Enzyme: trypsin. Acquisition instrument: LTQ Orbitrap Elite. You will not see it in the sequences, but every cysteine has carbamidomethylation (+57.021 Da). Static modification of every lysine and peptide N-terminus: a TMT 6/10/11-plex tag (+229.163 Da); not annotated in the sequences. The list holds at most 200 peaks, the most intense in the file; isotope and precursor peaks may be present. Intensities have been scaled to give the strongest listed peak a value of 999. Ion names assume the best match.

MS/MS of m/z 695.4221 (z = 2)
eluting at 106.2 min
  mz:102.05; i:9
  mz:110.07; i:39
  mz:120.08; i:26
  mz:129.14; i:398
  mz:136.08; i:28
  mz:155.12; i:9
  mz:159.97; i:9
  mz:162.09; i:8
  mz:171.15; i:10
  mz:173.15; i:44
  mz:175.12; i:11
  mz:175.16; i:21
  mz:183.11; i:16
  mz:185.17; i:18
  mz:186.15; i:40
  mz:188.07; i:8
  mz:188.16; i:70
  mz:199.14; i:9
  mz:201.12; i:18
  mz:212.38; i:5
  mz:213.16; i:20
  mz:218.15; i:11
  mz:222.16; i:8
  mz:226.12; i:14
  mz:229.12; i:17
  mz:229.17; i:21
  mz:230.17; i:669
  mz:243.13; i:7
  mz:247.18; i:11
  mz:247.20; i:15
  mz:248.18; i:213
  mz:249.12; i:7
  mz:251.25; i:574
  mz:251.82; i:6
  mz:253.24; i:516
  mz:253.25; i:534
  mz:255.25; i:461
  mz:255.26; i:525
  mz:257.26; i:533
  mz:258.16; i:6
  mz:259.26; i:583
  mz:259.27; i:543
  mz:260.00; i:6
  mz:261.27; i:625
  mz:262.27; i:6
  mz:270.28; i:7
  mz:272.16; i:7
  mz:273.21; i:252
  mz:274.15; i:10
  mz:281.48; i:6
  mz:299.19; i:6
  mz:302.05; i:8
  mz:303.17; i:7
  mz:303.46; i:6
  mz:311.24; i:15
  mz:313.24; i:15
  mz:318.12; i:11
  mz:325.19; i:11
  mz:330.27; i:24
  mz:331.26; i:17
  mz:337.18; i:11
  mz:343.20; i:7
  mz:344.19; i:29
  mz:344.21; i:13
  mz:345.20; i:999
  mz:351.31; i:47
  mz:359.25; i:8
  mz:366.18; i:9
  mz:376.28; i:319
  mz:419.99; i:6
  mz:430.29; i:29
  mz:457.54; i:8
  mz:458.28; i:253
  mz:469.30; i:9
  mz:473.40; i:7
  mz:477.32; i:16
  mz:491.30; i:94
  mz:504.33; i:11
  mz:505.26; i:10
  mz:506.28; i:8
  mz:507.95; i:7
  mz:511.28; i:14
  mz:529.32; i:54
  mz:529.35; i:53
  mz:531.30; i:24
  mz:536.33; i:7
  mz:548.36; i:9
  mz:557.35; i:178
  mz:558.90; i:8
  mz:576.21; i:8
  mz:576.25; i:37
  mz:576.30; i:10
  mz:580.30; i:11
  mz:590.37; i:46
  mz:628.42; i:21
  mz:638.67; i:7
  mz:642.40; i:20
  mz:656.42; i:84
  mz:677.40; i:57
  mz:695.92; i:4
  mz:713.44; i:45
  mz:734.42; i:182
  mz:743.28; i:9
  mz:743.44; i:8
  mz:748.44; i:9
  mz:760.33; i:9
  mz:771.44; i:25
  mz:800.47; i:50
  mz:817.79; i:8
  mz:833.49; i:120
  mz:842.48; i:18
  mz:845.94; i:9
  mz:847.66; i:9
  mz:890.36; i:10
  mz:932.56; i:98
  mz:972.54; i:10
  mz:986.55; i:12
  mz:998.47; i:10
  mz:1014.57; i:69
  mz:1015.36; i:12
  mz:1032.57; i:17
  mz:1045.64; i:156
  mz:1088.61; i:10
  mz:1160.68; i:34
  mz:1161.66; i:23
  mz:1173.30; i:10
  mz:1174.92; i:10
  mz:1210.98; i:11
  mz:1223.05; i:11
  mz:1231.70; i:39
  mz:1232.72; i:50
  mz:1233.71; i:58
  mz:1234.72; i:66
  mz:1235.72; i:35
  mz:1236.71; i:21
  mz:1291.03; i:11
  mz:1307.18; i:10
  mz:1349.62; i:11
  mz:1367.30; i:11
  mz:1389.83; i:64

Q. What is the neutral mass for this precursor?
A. Multiplying (m/z − 1.00728) by 2 gives a neutral mass of 1388.830 Da.

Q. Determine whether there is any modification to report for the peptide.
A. None to report.

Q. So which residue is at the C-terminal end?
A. The residue is lysine (K).

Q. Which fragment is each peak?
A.
376.28 y1 +K
477.32 y2 +T
548.36 y3 +A
748.44 y5 +EA
932.56 y7 +AL
1045.64 y8 +L
345.20 b1 +D
458.28 b2 +L
529.32 b3 +A
642.40 b4 +L
771.44 b5 +E
842.48 b6 +A
1014.57 b8 +AT
359.25 y1-NH3
430.29 a2
1389.83 precursor
102.05 imm(E)
230.17 intact tag
129.14 reporter ion

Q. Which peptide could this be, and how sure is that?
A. DLALEAATK
How sure: 99%